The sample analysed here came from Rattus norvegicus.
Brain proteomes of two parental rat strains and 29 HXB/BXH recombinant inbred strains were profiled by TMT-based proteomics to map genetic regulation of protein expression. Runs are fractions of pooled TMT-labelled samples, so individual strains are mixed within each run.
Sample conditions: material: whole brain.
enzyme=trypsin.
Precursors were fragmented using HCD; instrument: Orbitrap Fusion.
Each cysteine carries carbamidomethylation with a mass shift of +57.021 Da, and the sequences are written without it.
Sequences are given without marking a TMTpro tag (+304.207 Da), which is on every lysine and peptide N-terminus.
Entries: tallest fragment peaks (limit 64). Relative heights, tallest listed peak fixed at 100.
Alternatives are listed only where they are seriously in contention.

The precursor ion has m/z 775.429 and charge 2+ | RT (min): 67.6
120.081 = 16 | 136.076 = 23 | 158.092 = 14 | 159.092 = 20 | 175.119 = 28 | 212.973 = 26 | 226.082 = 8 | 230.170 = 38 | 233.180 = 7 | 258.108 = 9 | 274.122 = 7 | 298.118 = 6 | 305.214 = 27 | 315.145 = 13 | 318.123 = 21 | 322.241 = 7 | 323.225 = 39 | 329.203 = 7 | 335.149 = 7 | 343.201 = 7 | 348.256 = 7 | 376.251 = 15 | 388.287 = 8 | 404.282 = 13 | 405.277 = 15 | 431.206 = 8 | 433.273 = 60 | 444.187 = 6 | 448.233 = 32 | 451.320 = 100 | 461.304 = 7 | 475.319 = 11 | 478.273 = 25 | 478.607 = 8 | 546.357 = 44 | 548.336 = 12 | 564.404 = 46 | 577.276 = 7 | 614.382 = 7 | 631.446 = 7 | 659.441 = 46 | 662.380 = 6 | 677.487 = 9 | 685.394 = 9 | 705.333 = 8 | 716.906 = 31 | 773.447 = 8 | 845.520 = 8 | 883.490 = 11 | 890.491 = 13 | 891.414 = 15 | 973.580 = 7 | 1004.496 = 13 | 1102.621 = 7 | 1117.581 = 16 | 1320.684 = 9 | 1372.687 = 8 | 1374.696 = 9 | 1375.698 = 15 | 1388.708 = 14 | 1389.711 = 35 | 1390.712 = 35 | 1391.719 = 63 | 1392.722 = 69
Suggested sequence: QLLWQELCR [99%]
Mods: only the fixed ones; Formula: C63[13C]7H113N17[15N]2O18S; Matched intensity: 34%; Observed mass: 1548.843 Da; Residues the ladder does not order: none
Identified fragments:
433.273	b1
659.441	b3
546.357	b2
448.233	y3
175.119	y1
305.214	cleaved tag
318.123	y2-NH3
159.092	Imm-W
1117.581	y8
891.414	y6
405.277	a1
158.092	y1-NH3
1004.496	y7
431.206	y3-NH3
705.333	y5
845.520	b4
577.276	y4
335.149	y2
1102.621	b6
631.446	a3
973.580	b5
444.187	int(WQE)